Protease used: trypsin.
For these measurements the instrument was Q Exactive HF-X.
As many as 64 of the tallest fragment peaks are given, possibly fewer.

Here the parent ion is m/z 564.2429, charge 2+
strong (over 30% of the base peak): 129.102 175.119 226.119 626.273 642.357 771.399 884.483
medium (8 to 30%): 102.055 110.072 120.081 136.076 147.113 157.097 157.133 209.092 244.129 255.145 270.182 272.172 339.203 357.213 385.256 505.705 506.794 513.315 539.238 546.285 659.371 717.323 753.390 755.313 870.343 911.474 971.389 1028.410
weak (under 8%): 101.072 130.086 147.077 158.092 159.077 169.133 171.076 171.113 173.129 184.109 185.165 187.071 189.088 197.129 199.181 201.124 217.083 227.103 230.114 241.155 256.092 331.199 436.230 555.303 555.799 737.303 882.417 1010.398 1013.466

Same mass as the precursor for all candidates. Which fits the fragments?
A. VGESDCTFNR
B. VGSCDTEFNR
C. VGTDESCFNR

Best fit: C

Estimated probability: 0.99
Peak annotations: 175.12: y1 +R; 436.23: y3 +FN; 539.24: y4 +C; 626.27: y5 +S; 755.31: y6 +E; 870.34: y7 +D; 971.39: y8 +T; 1028.41: y9 +G; 157.10: b2 +VG; 158.09: y1-NH3; 737.30: y6-H2O; 1010.40: y9-H2O; 505.71: y9-H2O(2+); 129.10: a2; 102.06: Imm-E; 120.08: Imm-F